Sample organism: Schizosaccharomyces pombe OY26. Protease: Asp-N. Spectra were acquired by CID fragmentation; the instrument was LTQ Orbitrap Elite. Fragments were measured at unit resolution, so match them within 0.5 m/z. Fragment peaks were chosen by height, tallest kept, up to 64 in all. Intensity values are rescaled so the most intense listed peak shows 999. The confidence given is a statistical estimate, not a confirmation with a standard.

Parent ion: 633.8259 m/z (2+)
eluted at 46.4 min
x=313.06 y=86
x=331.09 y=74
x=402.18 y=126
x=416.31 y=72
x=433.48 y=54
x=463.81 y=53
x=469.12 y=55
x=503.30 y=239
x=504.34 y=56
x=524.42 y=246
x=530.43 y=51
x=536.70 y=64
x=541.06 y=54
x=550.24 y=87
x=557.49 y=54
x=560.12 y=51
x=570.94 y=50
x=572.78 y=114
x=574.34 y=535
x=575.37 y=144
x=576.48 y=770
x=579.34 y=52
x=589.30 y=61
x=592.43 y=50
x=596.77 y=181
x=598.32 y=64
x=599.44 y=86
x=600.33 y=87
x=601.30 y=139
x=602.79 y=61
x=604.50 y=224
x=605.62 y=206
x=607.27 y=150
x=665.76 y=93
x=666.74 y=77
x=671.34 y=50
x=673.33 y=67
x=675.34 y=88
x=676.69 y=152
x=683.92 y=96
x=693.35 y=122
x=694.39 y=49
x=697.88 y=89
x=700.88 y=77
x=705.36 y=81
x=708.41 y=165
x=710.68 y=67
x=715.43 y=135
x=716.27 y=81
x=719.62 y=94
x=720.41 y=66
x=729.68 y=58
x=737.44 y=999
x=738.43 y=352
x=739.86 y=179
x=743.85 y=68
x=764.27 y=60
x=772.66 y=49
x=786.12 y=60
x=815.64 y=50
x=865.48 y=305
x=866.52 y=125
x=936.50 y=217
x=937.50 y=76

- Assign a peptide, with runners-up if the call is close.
  DSQAKYASLARG 99%

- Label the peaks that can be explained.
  {"y4": 416.31, "y5 +S": 503.30, "y6 +A": 574.34, "y7 +Y": 737.44, "y8 +K": 865.48, "y9 +A": 936.50, "y11(2+) +SQ": 576.48, "b3 +DSQ": 331.09, "b4 +A": 402.18, "b6 +KY": 693.35, "b7 +A": 764.27, "b3-H2O": 313.06, "b6-H2O": 675.34, "y5+i": 504.34, "y6+i": 575.37, "b6+i": 694.39, "y7+i": 738.43, "y8+i": 866.52, "y9+i": 937.50}

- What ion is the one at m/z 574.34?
  The signal at m/z 574.34 corresponds to y6, namely the last 6 residues (ASLARG), charge 1+.

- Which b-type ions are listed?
  b3, b4, b6 and b7.

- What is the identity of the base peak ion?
  The peak at m/z 737.44 belongs to y7, i.e. the last 7 residues (YASLARG), charge 1+.